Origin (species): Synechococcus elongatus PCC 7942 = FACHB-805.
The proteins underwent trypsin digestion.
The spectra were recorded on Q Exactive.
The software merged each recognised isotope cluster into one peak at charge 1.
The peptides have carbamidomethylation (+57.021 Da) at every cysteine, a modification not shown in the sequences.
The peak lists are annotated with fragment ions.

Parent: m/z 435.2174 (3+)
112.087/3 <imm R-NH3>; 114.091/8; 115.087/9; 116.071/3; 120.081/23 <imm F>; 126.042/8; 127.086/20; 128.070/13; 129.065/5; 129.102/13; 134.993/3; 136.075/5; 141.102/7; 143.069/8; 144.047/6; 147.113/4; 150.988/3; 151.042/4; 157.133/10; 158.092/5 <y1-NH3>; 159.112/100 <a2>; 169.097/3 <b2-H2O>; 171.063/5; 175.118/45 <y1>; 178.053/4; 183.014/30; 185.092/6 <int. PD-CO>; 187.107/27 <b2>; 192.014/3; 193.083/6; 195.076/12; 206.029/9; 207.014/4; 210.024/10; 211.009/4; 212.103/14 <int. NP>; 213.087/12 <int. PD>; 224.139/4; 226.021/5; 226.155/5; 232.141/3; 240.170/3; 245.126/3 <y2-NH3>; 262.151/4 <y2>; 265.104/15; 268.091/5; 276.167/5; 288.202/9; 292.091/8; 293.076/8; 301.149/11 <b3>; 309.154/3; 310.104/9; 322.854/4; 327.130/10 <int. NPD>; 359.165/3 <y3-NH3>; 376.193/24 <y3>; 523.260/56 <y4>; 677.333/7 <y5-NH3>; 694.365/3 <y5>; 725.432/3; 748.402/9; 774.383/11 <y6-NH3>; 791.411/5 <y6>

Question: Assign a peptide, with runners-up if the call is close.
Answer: SVNPDPK(carb)FNSR [strong]

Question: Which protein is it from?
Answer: Small ribosomal subunit protein uS7 (rpsG, Q31PV3), residues 11 to 21.

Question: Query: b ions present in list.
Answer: b2 and b3.

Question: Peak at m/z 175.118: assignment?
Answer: Ion: y1. m/z: 175.118. Corresponds to the last residue (R), charge 1+.